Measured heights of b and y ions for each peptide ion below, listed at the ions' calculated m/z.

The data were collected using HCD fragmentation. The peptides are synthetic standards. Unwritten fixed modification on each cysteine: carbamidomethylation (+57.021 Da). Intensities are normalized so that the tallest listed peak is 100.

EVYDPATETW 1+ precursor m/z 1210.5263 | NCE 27
#1 1006.436 | 27 b(9)
#2 982.415 | 5 y(8)
#3 905.389 | 45 b(8)
#4 819.352 | 10 y(7)
#5 776.346 | 28 b(7)
#6 704.325 | 100 y(6)
#7 675.298 | 19 b(6)
#8 604.261 | 8 b(5)
#9 536.235 | 4 y(4)
#10 507.209 | 20 b(4)
#11 392.182 | 2 b(3)
#12 306.145 | 9 y(2)
#13 229.118 | 7 b(2)
#14 205.097 | 3 y(1)

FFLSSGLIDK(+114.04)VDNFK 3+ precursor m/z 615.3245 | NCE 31
#1 1436.742 | 5 y(12)
#2 1349.706 | 10 y(11)
#3 1262.674 | 11 y(10)
#4 1205.652 | 8 y(9)
#5 1092.568 | 60 y(8)
#6 979.484 | 100 y(7)
#7 864.457 | 30 y(6)
#8 848.949 | 19 y(14)++
#9 775.415 | 75 y(13)++
#10 752.398 | 4 b(7)
#11 718.873 | 72 y(12)++
#12 675.357 | 35 y(11)++
#13 639.314 | 5 b(6)
#14 631.841 | 16 y(10)++
#15 622.320 | 42 y(5)
#16 603.330 | 8 y(9)++
#17 546.788 | 20 y(8)++
#18 523.251 | 41 y(4)
#19 490.246 | 11 y(7)++
#20 432.732 | 7 y(6)++
#21 408.228 | 27 b(3)
#22 295.144 | 90 b(2)
#23 294.181 | 15 y(2)
#24 147.113 | 13 y(1)

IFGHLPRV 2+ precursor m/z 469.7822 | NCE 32
#1 825.473 | 26 y(7)
#2 678.405 | 100 y(6)
#3 621.383 | 16 y(5)
#4 568.324 | 4 b(5)
#5 484.324 | 50 y(4)
#6 455.240 | 11 b(4)
#7 413.240 | 39 y(7)++
#8 411.243 | 3 b(7)++
#9 371.240 | 53 y(3)
#10 339.706 | 45 y(6)++
#11 318.181 | 2 b(3)
#12 311.195 | 43 y(5)++
#13 274.187 | 2 y(2)
#14 261.160 | 8 b(2)
#15 118.086 | 2 y(1)

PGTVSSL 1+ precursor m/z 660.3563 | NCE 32
#1 563.304 | 1 y(6)
#2 529.262 | 8 b(6)
#3 442.230 | 18 b(5)
#4 405.234 | 3 y(4)
#5 355.198 | 41 b(4)
#6 306.166 | 11 y(3)
#7 256.129 | 100 b(3)
#8 219.134 | 11 y(2)
#9 155.081 | 23 b(2)
#10 132.102 | 2 y(1)

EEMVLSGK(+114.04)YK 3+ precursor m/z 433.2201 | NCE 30
#1 908.520 | 4 y(7)
#2 809.452 | 28 y(6)
#3 696.367 | 100 y(5)
#4 609.336 | 51 y(4)
#5 602.285 | 2 b(5)
#6 552.314 | 26 y(3)
#7 489.201 | 12 b(4)
#8 405.229 | 7 y(6)++
#9 390.133 | 34 b(3)
#10 348.687 | 9 y(5)++
#11 310.176 | 30 y(2)
#12 305.171 | 2 y(4)++
#13 276.661 | 7 y(3)++
#14 259.092 | 32 b(2)
#15 147.113 | 11 y(1)

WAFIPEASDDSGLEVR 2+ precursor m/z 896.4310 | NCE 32
#1 1605.776 | 1 y(15)
#2 1534.738 | 4 y(14)
#3 1387.670 | 5 y(13)
#4 1274.586 | 100 y(12)
#5 1177.533 | 4 y(11)
#6 1048.491 | 10 y(10)
#7 977.453 | 7 y(9)
#8 890.421 | 3 y(8)
#9 775.394 | 9 y(7)
#10 694.339 | 1 y(13)++
#11 660.367 | 16 y(6)
#12 637.797 | 13 y(12)++
#13 573.336 | 1 y(5)
#14 518.276 | 2 b(4)
#15 405.192 | 56 b(3)
#16 274.187 | 7 y(2)
#17 258.124 | 63 b(2)
#18 175.119 | 5 y(1)

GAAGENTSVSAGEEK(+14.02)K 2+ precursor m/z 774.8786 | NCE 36
#1 1420.691 | 6 y(14)
#2 1402.645 | 1 b(15)
#3 1349.654 | 14 y(13)
#4 1292.633 | 9 y(12)
#5 1163.590 | 41 y(11)
#6 1049.547 | 46 y(10)
#7 948.500 | 74 y(9)
#8 861.468 | 46 y(8)
#9 762.399 | 100 y(7)
#10 710.849 | 10 y(14)++
#11 675.367 | 31 y(6)
#12 646.820 | 4 y(12)++
#13 604.330 | 27 y(5)
#14 601.258 | 3 b(7)
#15 582.299 | 5 y(11)++
#16 525.277 | 2 y(10)++
#17 474.753 | 1 y(9)++
#18 418.266 | 30 y(3)
#19 386.167 | 7 b(5)
#20 289.223 | 30 y(2)
#21 257.124 | 12 b(4)
#22 200.103 | 15 b(3)
#23 147.113 | 2 y(1)
#24 129.066 | 23 b(2)

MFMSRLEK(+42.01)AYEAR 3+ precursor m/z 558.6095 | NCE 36
#1 1021.531 | 10 y(8)
#2 908.447 | 6 y(7)
#3 895.416 | 1 b(7)
#4 779.405 | 9 y(6)
#5 771.890 | 70 y(12)++
#6 698.356 | 100 y(11)++
#7 632.836 | 28 y(10)++
#8 609.299 | 11 y(5)
#9 589.320 | 3 y(9)++
#10 538.262 | 8 y(4)
#11 375.199 | 4 y(3)
#12 279.116 | 8 b(2)
#13 246.156 | 25 y(2)
#14 175.119 | 11 y(1)

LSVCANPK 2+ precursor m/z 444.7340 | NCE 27
#1 775.377 | 77 y(7)
#2 688.345 | 66 y(6)
#3 589.276 | 100 y(5)
#4 460.222 | 2 b(4)
#5 429.246 | 29 y(4)
#6 388.192 | 2 y(7)++
#7 358.208 | 12 y(3)
#8 344.676 | 11 y(6)++
#9 300.192 | 2 b(3)
#10 295.142 | 3 y(5)++
#11 244.166 | 23 y(2)
#12 201.123 | 38 b(2)
#13 147.113 | 3 y(1)